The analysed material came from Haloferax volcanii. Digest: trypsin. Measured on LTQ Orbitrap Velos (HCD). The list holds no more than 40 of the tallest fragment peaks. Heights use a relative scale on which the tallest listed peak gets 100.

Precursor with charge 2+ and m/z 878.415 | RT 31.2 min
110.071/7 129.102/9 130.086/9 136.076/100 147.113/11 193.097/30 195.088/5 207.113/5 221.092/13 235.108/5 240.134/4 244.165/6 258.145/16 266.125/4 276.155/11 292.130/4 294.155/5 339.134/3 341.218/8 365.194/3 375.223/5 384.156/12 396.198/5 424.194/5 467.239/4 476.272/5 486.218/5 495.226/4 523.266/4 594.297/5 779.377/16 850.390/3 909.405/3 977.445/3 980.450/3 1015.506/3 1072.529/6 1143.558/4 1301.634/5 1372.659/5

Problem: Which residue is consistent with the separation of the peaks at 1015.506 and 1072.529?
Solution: A difference of 57.023 is observed; it matches glycine (G), residue mass 57.021.

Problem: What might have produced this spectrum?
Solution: GYYAGTAGHVSSETVEK (almost certain, 99%)

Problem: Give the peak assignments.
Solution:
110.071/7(immonium H) 129.102/9(y1-H2O) 130.086/9(y1-NH3) 136.076/100(immonium Y) 147.113/11(y1) 193.097/30(a2) 195.088/5(int(GH)) 207.113/5(int(YA-CO)) 221.092/13(b2) 235.108/5(int(YA)) 240.134/4(?) 244.165/6(?) 258.145/16(y2-H2O) 266.125/4(int(AGH)) 276.155/11(y2) 292.130/4(int(YAG)) 294.155/5(int(GHV)) 339.134/3(?) 341.218/8(?) 365.194/3(int(AGHV)) 375.223/5(y3) 384.156/12(b3) 396.198/5(?) 424.194/5(?) 467.239/4(?) 476.272/5(y4) 486.218/5(?) 495.226/4(?) 523.266/4(?) 594.297/5(?) 779.377/16(y7) 850.390/3(?) 909.405/3(?) 977.445/3(b10) 980.450/3(?) 1015.506/3(y9) 1072.529/6(y10) 1143.558/4(y11) 1301.634/5(y13) 1372.659/5(y14)

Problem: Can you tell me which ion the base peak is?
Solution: The peak at m/z 136.076 is immonium Y: the immonium ion of tyrosine.

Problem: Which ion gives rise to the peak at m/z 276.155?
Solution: The peak at m/z 276.155 belongs to y2, i.e. the last 2 residues (EK), charge 1+.

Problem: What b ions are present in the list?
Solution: b2, b3 and b10.

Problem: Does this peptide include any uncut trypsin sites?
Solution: None.